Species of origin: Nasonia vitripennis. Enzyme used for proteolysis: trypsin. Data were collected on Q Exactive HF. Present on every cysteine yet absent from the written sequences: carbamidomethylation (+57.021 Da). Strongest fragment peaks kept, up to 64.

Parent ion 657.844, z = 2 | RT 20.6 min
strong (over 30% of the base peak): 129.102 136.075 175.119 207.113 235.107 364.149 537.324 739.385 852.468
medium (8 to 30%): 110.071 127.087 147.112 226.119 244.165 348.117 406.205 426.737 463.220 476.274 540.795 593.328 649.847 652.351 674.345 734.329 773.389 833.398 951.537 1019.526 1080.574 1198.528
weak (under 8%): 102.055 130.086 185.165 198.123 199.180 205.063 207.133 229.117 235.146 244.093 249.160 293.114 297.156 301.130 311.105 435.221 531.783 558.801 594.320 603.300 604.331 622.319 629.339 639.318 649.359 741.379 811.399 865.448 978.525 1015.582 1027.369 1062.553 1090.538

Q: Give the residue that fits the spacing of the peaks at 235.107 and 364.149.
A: For a gap of 129.042, the match is glutamate (E), with residue mass 129.043.

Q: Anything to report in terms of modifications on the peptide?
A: No, there is none to report.

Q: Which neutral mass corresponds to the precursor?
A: 1313.673 Da, calculated as (m/z − 1.00728) × 2.

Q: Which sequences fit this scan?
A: AYEVLSDPHKR
How sure: 99%

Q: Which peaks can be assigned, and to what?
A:
- 175.12: y1
- 537.32: y4
- 652.35: y5
- 739.39: y6
- 852.47: y7
- 426.74: y7++
- 951.54: y8
- 476.27: y8++
- 1080.57: y9
- 540.80: y9++
- 622.32: y10++
- 235.11: b2
- 364.15: b3
- 463.22: b4
- 531.78: y9-H2O++
- 207.11: a2
- 435.22: a4
- 229.12: internal EV
- 293.11: internal YE
- 102.06: imm. E
- 110.07: imm. H
- 136.08: imm. Y

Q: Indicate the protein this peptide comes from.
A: J domain-containing protein (A0A7M7M234), residues 68 to 78 (shared; other genes: 3).

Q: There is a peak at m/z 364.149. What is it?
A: That's b3 at m/z 364.149, in other words the first 3 residues (AYE), charge 1+.

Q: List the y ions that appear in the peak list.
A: y1, y4, y5, y6, y7, y8, y9 and y10.